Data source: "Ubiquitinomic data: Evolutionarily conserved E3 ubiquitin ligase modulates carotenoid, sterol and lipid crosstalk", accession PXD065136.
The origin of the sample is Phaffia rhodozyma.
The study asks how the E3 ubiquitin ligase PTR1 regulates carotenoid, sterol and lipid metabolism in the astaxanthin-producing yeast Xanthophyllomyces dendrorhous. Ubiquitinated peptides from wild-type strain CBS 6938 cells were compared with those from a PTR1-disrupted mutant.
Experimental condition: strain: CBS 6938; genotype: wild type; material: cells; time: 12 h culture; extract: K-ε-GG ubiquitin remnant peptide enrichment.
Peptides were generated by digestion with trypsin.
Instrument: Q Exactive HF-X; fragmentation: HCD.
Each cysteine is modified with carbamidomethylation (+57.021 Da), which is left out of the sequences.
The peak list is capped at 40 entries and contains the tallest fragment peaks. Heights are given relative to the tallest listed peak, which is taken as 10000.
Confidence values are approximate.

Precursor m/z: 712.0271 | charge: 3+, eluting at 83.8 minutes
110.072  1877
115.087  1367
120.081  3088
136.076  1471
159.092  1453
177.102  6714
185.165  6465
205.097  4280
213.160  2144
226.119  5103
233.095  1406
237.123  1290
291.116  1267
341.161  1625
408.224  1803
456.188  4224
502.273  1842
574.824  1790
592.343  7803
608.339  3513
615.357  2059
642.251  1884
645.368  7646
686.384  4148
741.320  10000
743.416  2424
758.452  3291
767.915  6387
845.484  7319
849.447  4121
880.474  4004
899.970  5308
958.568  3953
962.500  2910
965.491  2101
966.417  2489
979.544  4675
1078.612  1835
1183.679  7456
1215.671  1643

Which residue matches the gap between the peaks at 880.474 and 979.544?
The separation is 99.070, consistent with valine (V) at residue mass 99.068.

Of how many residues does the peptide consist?
A total of 19 residues.

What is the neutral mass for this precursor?
2133.059 Da, found by subtracting 1.00728 from the m/z and multiplying the difference by 3.

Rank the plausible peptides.
GFMTYYGVHVVHQLAQAGR (0.99)

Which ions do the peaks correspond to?
ion	m/z
a2	177.102
y14++	767.915
y16++	899.970
y9	979.544
b2	205.097
y13++	686.384
y15++	849.447
y8	880.474
y11++	608.339
immonium F	120.081
y7	743.416
y17++	965.491
y6	615.357
immonium H	110.072
y5	502.273
y10	1078.612
y11	1215.671
immonium Y	136.076
internal MT	233.095

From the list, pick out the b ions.
b2.

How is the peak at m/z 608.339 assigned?
Peak at m/z 608.339, assigned y11++: the last 11 residues (HVVHQLAQAGR), charge 2+.